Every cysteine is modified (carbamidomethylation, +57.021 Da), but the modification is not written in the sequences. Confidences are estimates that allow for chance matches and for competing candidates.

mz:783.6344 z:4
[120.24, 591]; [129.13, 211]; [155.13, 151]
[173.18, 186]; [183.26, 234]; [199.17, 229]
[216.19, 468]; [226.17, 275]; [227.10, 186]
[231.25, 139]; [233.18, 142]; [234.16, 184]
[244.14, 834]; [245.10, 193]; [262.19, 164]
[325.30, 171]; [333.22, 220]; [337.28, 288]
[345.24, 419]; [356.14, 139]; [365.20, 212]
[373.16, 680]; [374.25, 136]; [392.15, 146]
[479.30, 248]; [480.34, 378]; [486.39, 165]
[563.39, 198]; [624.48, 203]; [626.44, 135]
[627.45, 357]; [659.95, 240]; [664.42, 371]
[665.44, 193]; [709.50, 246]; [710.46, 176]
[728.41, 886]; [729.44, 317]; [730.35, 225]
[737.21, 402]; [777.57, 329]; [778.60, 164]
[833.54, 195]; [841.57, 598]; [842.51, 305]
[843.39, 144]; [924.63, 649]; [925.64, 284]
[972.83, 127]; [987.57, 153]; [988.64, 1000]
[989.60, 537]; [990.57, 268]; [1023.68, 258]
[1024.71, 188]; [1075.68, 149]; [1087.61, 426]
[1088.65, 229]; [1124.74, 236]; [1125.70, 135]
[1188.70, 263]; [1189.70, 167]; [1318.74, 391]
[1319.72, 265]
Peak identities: {"imm(F)": 120.24, "y1-H2O": 129.13, "a2": 216.19, "b2-H2O": 226.17, "b2": 244.14, "y3": 333.22, "a3": 345.24, "b3-NH3": 356.14, "b3": 373.16, "b3 isotope": 374.25, "y4": 480.34, "b4": 486.39, "b10++": 624.48, "y5": 627.45, "b11++": 659.95, "y6": 728.41, "y6 isotope": 729.44, "b13++": 737.21, "y7": 841.57, "y7 isotope": 842.51, "b17++": 972.83, "y8": 988.64, "y8 isotope": 989.60, "y9": 1087.61, "y9 isotope": 1088.65, "y10": 1188.70, "y10 isotope": 1189.70, "b11": 1318.74, "b11 isotope": 1319.72}
Peptide: NEEIDEM(+15.99)IKEAPGPINFTVFLTM(+15.99)FGEK
Reliability: almost certain
Other candidates: -
Modified residues: oxidation on M7 and oxidation on M23 | Error: +6.6 ppm | Share of listed intensity explained: 60% | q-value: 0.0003 | Source protein: Myosin regulatory light chain 2, ventricular/cardiac muscle isoform (MYL2, P10916) | Protein positions: 63-89 | Taxon: Homo sapiens

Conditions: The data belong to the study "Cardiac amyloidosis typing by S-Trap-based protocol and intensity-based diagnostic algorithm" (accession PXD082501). Organism of origin: Homo sapiens. The sample: material: endomyocardial biopsy, amyloid-rich microdissected area; clinical group: cardiac amyloidosis; extract: S-Trap tryptic digest. The proteins underwent trypsin digestion. Fragmentation: HCD; instrument: Orbitrap Fusion. Fragment m/z values are accurate only to about 0.5.